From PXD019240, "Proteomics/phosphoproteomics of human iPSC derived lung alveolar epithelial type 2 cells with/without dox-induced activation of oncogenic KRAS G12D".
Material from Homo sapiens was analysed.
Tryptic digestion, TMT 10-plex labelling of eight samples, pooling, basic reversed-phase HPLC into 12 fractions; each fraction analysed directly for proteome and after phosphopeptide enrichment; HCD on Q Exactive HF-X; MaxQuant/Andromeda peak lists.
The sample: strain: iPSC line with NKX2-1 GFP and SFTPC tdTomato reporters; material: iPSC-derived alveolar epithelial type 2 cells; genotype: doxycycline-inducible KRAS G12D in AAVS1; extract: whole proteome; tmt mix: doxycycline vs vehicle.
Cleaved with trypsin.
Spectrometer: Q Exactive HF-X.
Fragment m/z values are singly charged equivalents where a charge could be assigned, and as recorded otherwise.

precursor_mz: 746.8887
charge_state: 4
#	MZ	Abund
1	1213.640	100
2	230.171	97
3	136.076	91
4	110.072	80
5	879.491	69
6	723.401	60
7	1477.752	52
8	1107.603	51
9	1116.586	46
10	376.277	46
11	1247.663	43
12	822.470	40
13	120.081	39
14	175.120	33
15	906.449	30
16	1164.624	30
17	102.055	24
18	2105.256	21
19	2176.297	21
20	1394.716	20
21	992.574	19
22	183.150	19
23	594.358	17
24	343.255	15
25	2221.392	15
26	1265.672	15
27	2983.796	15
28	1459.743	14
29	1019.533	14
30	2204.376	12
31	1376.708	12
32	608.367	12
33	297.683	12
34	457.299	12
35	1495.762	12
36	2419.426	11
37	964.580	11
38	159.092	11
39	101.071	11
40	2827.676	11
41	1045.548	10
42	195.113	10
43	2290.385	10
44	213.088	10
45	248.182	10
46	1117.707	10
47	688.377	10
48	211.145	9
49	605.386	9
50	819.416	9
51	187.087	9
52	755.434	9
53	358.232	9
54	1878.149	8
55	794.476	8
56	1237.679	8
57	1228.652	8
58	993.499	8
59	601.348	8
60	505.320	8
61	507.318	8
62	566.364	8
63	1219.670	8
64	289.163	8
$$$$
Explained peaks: 175.120 = y1, 601.348 = y5, 688.377 = y6, 819.416 = y7, 906.449 = y8, 1019.533 = y9, 1116.586 = y10, 1213.640 = y11, 358.232 = b1, 457.299 = b2, 594.358 = b3, 297.683 = b3^2, 723.401 = b4, 822.470 = b5, 879.491 = b6, 992.574 = b7, 1107.603 = b8, 1164.624 = b9, 1265.672 = b10, 1394.716 = b11, 1495.762 = b12, 1247.663 = b10-H2O, 1376.708 = b11-H2O, 1477.752 = b12-H2O, 566.364 = a3, 794.476 = a5, 964.580 = a7, 1237.679 = a10, 183.150 = internal-LP-CO, 195.113 = internal-PP, 211.145 = internal-LP, 101.071 = Imm-Q, 102.055 = Imm-E, 110.072 = Imm-H, 136.076 = Imm-Y, 230.171 = whole tag
Candidate peptides:
- (+229.16)-QVHEVGLDGTETYLPPLSMSQNLAR, 99%
Molecular formula: C127[13C]4H211N34[15N]O42S | Calculated monoisotopic mass: 2983.5276 Da | Bond coverage: 20 of 24 | Source protein: Mediator of RNA polymerase II transcription subunit 17 (MED17, Q9NVC6) | Protein positions: 18-42 | Organism: Homo sapiens | Measured neutral mass: 2983.526 Da | Residues the ladder does not order: Y13-L14, Q21-A24